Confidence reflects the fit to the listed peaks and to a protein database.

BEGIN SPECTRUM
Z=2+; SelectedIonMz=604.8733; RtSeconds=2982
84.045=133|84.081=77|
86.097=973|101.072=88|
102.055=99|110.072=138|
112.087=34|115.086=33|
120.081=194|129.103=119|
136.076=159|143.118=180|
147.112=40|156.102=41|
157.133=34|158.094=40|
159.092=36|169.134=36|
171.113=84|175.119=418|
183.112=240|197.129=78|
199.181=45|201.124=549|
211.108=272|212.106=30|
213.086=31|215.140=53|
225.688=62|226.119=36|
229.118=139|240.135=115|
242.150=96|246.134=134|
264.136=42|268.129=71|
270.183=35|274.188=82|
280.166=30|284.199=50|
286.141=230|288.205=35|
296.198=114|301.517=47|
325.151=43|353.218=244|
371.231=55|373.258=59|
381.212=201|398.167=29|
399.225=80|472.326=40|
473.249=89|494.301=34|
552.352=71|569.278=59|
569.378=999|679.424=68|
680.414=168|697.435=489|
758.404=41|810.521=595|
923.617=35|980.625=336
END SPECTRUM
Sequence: EVGLLQPVVVR, 0.99
Mods: none | Chemical formula: C55H97N15O15 | Intensity explained: 75% | Backbone bonds with an ion: 9 of 10 | Protein: ParB/RepB/Spo0J family partition protein (OGH68_18600, A0ABY6I8H0) | Species: Streptomyces peucetius
Peak identities: {"175.119": "y(1)+", "274.188": "y(2)+", "373.258": "y(3)+", "472.326": "y(4)+", "569.378": "y(5)+", "697.435": "y(6)+", "810.521": "y(7)+", "923.617": "y(8)+", "980.625": "y(9)+", "229.118": "b(2)+", "286.141": "b(3)+", "399.225": "b(4)+", "158.094": "y(1)-NH3+", "552.352": "y(5)-NH3+", "680.414": "y(6)-NH3+", "211.108": "b(2)-H2O+", "268.129": "b(3)-H2O+", "381.212": "b(4)-H2O+", "494.301": "b(5)-H2O+", "102.055": "a(1)+", "201.124": "a(2)+", "371.231": "a(4)+", "143.118": "GL-CO internal", "169.134": "PV-CO internal", "171.113": "GL internal", "197.129": "PV internal", "226.119": "QP internal", "242.150": "LQ internal", "270.183": "VGL internal", "284.199": "GLL internal", "296.198": "PVV internal", "84.045": "Imm-E-H2O", "86.097": "Imm-L/I", "101.072": "Imm-Q", "112.087": "Imm-R-NH3"}

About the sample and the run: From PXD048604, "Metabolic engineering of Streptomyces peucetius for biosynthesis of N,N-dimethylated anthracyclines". Sample from Streptomyces peucetius subsp. caesius. Proteins were proteolysed with trypsin. Spectra were recorded on Q Exactive HF using HCD fragmentation.